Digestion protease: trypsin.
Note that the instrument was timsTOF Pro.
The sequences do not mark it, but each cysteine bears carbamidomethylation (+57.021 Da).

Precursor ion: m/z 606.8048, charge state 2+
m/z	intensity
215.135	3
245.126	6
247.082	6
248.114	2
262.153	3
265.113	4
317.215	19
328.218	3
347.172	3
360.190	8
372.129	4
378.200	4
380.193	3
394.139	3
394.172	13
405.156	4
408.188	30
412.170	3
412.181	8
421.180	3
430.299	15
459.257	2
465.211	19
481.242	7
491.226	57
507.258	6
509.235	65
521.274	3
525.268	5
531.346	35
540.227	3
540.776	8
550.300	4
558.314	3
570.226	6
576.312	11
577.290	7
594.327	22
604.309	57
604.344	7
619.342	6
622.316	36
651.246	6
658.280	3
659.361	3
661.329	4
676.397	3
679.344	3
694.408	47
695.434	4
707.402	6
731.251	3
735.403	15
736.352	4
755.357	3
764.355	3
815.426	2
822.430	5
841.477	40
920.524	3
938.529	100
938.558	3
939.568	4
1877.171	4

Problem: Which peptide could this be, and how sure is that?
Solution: NCPFYTIIGK, 0.99

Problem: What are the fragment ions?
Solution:
317.215: y3+
430.299: y4+
531.346: y5+
694.408: y6+
841.477: y7+
938.529: y8+
372.129: b3+
676.397: y6-H2O+
920.524: y8-H2O+
540.776: y9-H2O++
247.082: a2+
328.218: int(TII)
360.190: int(YTI-H2O)
378.200: int(YTI)
394.172: int(FYT-H2O)
405.156: int(CPF)
408.188: int(PFY)
412.181: int(FYT)
509.235: int(PFYT)
525.268: int(FYTI)
622.316: int(PFYTI)
735.403: int(PFYTII)

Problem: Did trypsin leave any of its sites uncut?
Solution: Count: 0.